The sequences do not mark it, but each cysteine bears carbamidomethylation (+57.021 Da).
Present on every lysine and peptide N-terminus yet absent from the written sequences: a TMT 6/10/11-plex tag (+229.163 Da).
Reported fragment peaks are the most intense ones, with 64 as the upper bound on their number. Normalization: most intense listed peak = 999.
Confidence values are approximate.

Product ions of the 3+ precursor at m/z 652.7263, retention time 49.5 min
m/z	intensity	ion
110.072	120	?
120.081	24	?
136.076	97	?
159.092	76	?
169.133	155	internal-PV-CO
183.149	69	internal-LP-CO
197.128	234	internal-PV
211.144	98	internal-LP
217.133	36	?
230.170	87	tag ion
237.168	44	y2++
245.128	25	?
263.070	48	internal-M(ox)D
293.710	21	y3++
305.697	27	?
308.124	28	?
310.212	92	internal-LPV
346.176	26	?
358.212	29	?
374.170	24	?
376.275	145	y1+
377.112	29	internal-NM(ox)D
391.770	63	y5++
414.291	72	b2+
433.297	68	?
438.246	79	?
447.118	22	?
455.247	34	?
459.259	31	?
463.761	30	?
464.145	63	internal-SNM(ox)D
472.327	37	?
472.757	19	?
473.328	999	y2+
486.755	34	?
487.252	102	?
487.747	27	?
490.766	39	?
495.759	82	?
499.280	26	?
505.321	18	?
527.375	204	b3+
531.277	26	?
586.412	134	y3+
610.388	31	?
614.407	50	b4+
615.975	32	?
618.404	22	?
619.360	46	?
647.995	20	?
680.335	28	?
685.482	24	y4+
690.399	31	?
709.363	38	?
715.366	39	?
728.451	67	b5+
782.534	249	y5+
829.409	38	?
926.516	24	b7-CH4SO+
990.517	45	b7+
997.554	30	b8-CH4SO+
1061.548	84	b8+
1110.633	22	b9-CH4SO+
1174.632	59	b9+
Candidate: ALISNM(ox)DALPVLPK, probability 99%
Formula: C83[13C]8H156N18[15N]2O24S; Calculated mass: 1955.1531 Da; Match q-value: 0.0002; Protein's organism: Oceanidesulfovibrio marinus; Precursor neutral mass: 1955.157 Da

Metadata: Biological source: Oceanidesulfovibrio marinus. Sample conditions: run type: fraction series; strain: CS1; material: cells. Protease for the digest: trypsin. MS instrument: Q Exactive Plus | fragmentation: HCD.